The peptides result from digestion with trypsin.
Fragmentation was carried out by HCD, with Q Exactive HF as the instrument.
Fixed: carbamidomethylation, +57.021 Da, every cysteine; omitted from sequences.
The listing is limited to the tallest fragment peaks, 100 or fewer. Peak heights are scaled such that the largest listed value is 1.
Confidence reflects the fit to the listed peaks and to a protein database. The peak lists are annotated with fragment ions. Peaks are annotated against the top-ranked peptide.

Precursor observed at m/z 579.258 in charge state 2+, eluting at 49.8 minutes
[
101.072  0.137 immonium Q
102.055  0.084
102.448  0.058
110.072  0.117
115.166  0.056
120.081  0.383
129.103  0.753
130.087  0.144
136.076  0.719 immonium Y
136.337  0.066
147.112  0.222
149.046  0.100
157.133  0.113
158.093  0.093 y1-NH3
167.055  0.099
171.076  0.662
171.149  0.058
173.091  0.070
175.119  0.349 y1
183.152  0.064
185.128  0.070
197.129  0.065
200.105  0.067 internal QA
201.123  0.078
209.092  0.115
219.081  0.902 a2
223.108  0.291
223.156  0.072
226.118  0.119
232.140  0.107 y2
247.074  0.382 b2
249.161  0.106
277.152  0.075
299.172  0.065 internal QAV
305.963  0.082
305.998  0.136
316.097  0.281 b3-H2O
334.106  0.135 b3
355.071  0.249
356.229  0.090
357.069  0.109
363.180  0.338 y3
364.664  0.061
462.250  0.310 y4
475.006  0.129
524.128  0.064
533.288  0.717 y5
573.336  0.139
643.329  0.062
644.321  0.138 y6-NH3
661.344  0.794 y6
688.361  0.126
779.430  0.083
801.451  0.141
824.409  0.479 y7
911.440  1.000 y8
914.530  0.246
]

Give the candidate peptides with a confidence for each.
DMSYQAVMGR (high)

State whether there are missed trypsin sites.
No, none.

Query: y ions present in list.
y1, y2, y3, y4, y5, y6, y7 and y8.